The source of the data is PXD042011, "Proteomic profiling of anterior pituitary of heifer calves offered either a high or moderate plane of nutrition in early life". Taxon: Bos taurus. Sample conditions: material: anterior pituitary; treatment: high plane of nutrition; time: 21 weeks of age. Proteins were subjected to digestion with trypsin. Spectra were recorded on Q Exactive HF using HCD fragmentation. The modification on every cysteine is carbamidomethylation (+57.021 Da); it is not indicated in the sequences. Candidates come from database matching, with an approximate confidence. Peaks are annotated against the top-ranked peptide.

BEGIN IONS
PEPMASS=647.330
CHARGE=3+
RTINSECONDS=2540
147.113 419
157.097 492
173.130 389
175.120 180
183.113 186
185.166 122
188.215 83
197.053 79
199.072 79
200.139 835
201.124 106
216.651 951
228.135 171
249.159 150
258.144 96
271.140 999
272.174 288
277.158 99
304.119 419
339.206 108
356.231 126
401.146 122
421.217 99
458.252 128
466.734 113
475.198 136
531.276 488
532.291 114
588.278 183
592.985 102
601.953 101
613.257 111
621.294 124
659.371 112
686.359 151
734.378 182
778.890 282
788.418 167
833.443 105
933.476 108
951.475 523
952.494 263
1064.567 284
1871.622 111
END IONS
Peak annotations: 147.113 -> y1, 531.276 -> y5, 659.371 -> y6, 788.418 -> y7, 951.475 -> y8, 1064.567 -> y9, 778.890 -> y15²⁺, 157.097 -> b2, 271.140 -> b3, 258.144 -> y2-H2O, 933.476 -> y8-H2O, 228.135 -> internal IGG
Proposed peptide: GVNIGGAGSYIYEKPSAEK
Posterior probability: 0.99
Modifications: none
Molecular formula: C86H134N22O29
Calculated monoisotopic mass: 1938.9687 Da
Intensity explained: 39%
Bond coverage: 9 of 18
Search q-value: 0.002
From protein: Cysteine-rich protein 2 (CRIP2, Q0VFX8)
Protein positions: 66-84
Protein's organism: Bos taurus
Neutral mass: 1938.968 Da
Residues the ladder does not order: G1-V2, G5-Y10, P15-E18